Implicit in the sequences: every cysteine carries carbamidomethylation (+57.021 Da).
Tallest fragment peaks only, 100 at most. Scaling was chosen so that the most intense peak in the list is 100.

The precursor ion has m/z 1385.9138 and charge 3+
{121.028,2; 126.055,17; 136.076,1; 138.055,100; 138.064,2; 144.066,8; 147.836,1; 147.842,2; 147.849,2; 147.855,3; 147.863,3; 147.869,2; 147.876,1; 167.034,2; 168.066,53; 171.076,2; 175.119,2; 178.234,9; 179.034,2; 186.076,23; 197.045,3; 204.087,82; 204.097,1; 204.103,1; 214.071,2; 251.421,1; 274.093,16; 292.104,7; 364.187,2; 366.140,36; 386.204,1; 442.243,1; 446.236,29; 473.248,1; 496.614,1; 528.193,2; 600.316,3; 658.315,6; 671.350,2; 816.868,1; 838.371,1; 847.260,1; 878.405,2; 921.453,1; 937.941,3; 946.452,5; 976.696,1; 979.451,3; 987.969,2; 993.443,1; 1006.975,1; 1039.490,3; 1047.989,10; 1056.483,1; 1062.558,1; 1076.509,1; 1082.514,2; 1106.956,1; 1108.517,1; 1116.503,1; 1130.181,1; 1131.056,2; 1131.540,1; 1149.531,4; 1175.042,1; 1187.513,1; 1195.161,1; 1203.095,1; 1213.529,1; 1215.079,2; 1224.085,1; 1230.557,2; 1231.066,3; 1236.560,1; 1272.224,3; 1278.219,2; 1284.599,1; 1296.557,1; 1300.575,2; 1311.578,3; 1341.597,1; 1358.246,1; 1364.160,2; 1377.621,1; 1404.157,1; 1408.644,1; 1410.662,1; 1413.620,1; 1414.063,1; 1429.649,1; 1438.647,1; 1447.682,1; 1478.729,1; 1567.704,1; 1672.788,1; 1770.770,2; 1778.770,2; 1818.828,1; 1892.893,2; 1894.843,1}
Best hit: TVYVHANQTGYPDPSSR, glycosylated (about 2264 Da of glycan, composition uncertain) - 90%
Measured neutral mass: 4154.720 Da
Labelled peaks:
ion	m/z
immonium Y	136.08
HexNAc fragment oxonium	138.06
HexNAc fragment oxonium	144.07
HexNAc-2H2O oxonium	168.07
y1	175.12
HexNAc-H2O oxonium	186.08
HexNAc oxonium	204.09
b3	364.19
HexHexNAc oxonium	366.14
y4	446.24
Hex2HexNAc oxonium	528.19
b5	600.32
y6	658.32
b6	671.35
y8	878.41
Y0²⁺	946.45
y9	979.45
Y1²⁺	1047.99
Y2²⁺	1149.53
Y3²⁺	1230.56
Y3²⁺ iso1	1231.07
Y4²⁺	1311.58
y13	1429.65

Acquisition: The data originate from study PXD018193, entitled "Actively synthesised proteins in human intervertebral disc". organism=Homo sapiens. The sample: material: nucleus pulposus; treatment: ex vivo explant culture with heavy arginine and lysine in hypoxia (1% oxygen); time: 7 days; medium: arginine- and lysine-free alpha-MEM with 10% dialysed FBS, Arg6 and Lys4. The digest was prepared with trypsin. Instrument used: Orbitrap Fusion Lumos. Fragmentation used: HCD.